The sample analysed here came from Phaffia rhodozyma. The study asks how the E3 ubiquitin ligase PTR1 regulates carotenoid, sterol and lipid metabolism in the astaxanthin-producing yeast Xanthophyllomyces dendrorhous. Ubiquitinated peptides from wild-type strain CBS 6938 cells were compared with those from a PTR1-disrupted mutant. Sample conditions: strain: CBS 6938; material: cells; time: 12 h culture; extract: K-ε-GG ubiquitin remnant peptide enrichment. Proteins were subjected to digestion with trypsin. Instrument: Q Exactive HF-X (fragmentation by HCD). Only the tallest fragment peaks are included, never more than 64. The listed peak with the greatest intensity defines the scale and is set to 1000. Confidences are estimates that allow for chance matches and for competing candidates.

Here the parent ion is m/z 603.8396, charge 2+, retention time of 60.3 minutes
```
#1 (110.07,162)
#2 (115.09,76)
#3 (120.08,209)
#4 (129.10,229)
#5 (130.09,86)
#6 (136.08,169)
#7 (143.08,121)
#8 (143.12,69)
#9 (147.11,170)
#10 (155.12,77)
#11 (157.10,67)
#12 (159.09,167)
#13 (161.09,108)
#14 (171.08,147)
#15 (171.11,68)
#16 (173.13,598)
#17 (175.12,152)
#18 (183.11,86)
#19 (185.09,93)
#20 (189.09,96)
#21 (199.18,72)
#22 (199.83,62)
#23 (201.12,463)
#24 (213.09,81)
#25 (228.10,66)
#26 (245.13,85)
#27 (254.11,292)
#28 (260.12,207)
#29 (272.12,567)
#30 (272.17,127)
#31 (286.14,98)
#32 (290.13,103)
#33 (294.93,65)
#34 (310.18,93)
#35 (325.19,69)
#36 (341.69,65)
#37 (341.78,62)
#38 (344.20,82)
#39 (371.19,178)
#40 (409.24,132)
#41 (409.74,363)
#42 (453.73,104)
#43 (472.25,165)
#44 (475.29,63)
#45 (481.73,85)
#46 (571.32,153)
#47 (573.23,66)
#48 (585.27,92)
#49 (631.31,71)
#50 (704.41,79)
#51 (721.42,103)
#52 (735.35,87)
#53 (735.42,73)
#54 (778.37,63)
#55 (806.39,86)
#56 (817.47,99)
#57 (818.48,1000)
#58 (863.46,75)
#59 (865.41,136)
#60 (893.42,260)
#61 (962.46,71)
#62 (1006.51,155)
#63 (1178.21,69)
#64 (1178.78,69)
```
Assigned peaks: 147.11: y1 +K | 475.29: y4 +QVT | 721.42: y6 +FV | 818.48: y7 +P | 409.74: y7++ | 189.09: b2 +TS | 290.13: b3 +T | 129.10: y1-H2O | 130.09: y1-NH3 | 171.08: b2-H2O | 272.12: b3-H2O | 371.19: b4-H2O | 161.09: a2 | 344.20: int(VPF) | 472.25: int(PFVQ) | 571.32: int(PFVQV) | 120.08: imm F
Candidates, best first: {"TSTVPFVQVTK": "99%"}
Chemical formula: C55H91N13O17 | Error: -0.8 ppm | Cleavages seen: 6 of 10 | Observed mass: 1205.665 Da | Order not shown by the fragments: T1-S2, F6-V7, Q8-T10